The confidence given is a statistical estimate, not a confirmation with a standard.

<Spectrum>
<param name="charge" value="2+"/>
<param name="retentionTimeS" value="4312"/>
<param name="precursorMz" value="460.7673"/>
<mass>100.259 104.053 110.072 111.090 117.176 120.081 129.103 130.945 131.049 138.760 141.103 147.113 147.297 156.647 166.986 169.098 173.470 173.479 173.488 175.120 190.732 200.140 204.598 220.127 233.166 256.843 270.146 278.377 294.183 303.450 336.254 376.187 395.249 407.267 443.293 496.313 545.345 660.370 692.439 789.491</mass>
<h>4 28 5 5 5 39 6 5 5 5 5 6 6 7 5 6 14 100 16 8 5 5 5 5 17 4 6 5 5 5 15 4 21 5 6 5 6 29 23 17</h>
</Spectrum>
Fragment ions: y1 +K (147.113); y2 +F (294.183); y3 +L (407.267); y6 +ATI (692.439); y7 +P (789.491); y7(2+) (395.249); y1-H2O (129.103); internal-PAT (270.146); internal-PATIL (496.313); immonium M (104.053); immonium F (120.081)
Suggested sequence: MPATILFK
Match confidence: confident, 98%
Elemental formula: C44H73N9O10S | Calculated mass: 919.5201 Da | Error: -0.1 ppm | Matched intensity: 34% | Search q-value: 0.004 | Observed mass: 919.520 Da | Residues the ladder does not order: A3-I5

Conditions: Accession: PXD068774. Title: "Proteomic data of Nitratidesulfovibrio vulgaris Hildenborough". Source organism: Nitratidesulfovibrio vulgaris str. Hildenborough. Conditions of this sample: strain: Hildenborough DSM 644; material: whole cell pellet; treatment: no sulfamethoxazole; dose: 0 µM; medium: hydrogen, acetate, sulfate; time: day 31, late stationary phase; extract: tryptic digest of crude extract. Enzyme: trypsin. MS instrument: Orbitrap Fusion | fragmentation: HCD.